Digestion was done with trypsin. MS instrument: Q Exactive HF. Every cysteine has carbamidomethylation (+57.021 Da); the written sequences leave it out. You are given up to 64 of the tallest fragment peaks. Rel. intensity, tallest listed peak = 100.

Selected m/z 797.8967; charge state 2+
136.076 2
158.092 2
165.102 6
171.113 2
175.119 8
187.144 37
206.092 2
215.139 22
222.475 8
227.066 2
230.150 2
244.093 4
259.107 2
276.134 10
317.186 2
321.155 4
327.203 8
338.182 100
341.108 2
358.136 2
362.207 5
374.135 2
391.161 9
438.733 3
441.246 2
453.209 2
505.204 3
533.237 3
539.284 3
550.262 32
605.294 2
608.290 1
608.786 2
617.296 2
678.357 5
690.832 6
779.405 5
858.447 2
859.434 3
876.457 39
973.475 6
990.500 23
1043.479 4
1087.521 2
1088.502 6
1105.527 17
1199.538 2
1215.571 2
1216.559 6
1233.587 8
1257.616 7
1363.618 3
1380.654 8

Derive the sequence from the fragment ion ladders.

The precursor m/z of 797.8967 at charge 2+ translates to a neutral mass of 1593.779 Da.

Take water plus a proton (19.018) as the start and read the y series from the C-terminus:
y1 175.119: +156.101 = R
y2 338.182: +163.063 = Y
y3 453.209: +115.027 = D
y4 550.262: +97.053 = P
y5 678.357: +128.095 = K
y6 779.405: +101.048 = T
y7 876.457: +97.052 = P
y8 990.500: +114.043 = N
y9 1105.527: +115.027 = D
y10 1233.587: +128.060 = Q
y11 1380.654: +147.067 = F
From the last y ion to the intact peptide (MH+): 214.13 = a gap consistent with L/I + T

From the N-terminus, the b series, with one proton (1.007) as its origin:
b2 215.139: +214.132 = a gap consistent with L/I + T
b3 362.207: +147.068 = F
b5 605.294: +243.087 = a gap consistent with D + Q, or E + N, or G + W
b? 1257.616: +652.322 = a gap that this step does not resolve
(MH+ - H2O) less the final b ion: 319.16 = a gap consistent with R + Y

Putting the steps together: [gap 214.132]FQDNPTKPDYR. This is not a full sequence.

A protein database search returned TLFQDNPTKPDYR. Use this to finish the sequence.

214.132: TL, 214.132 by calculation
Calculated mass 1593.779 Da; observed 1593.779 Da.

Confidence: 99%
Identified fragments: 136.076 immonium Y; 158.092 y1-NH3; 175.119 y1; 187.144 a2; 215.139 b2; 230.150 int. TK; 244.093 int. QD; 276.134 int. FQ; 321.155 y2-NH3; 327.203 int. PTK; 338.182 y2; 358.136 int. QDN; 362.207 b3; 391.161 int. FQD; 438.733 y7++; 441.246 int. NPTK; 453.209 y3; 505.204 int. FQDN; 533.237 y4-NH3; 539.284 int. PTKPD; 550.262 y4; 605.294 b5; 608.290 y10-H2O++; 608.786 y10-NH3++; 617.296 y10++; 678.357 y5; 690.832 y11++; 779.405 y6; 858.447 y7-H2O; 859.434 y7-NH3; 876.457 y7; 973.475 y8-NH3; 990.500 y8; 1087.521 y9-H2O; 1088.502 y9-NH3; 1105.527 y9; 1215.571 y10-H2O; 1216.559 y10-NH3; 1233.587 y10; 1257.616 b11; 1363.618 y11-NH3; 1380.654 y11